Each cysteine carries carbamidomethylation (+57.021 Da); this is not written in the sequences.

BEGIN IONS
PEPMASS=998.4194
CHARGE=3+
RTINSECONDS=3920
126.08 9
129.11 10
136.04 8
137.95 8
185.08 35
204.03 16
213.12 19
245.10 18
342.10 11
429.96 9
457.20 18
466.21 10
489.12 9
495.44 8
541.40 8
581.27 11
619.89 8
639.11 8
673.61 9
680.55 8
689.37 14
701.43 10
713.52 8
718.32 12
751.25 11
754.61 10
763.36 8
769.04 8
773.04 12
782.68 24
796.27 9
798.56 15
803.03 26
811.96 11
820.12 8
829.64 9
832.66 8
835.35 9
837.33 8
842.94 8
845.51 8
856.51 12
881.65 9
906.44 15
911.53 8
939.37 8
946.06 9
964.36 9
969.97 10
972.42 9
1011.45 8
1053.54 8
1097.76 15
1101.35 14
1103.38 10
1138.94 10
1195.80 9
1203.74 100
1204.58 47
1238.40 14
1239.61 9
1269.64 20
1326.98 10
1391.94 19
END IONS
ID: LVEDMPDEQAMGLYYHEEYVDMCR
Conf.: confident
Mods: only the fixed ones
Elemental formula: C128H189N31O44S4
Calculated mass: 2992.2388 Da
Explained intensity: 35%
Backbone bonds with an ion: 11 of 23
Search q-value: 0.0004
Order not fixed by the main ion series: L1-V2, P6-D7, E8-Y14, E18-V20, M22-R24
Fragment matches:
ion	m/z
y19 2+	1203.74
a2	185.08
b2	213.12
b4	457.20
y17 2+	1097.76
y9	1238.40
y8	1101.35
y4	581.27
b3	342.10
y21 2+	1326.98
y10 2+	701.43
y3	466.21
y7	972.42
y9 2+	619.89
immonium Y	136.04
b17 2+	1011.45

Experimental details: Digestion: trypsin. Spectra were acquired by HCD fragmentation; the instrument was Orbitrap Fusion. Fragment m/z values are accurate only to about 0.5.